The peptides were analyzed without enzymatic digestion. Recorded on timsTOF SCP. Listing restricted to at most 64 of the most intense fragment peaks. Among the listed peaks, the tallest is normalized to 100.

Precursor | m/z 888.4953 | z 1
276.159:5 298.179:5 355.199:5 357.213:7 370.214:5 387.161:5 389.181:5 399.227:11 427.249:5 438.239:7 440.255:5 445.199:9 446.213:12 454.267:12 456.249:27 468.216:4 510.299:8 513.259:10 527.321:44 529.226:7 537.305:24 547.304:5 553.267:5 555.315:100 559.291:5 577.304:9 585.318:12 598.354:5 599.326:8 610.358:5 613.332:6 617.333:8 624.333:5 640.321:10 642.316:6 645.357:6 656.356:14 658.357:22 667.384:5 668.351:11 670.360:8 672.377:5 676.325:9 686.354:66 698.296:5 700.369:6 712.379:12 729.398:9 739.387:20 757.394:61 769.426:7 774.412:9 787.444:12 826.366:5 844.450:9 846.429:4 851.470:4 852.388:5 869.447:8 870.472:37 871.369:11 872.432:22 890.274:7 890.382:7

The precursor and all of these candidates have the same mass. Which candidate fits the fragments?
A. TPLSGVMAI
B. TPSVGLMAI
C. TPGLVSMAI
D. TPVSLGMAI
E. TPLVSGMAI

Best fit: A
The number of matched b and y ions is 7 for A, 4 for B, 4 for C, 5 for D and 5 for E.

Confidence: 99%
Matched peaks:
555.32: b6
686.35: b7
757.39: b8
527.32: a6
870.47: parent-H2O
456.25: b5
537.31: b6-H2O
658.36: a7
739.39: b8-H2O
787.44: y8
454.27: int PLSGV
585.32: int PLSGVM
668.35: b7-H2O
399.23: b4
577.30: y6
729.40: a8
438.24: b5-H2O
769.43: y8-H2O
357.21: int LSGV
672.38: y7-H2O
355.20: int PLSG
559.29: y6-H2O
298.18: int PLS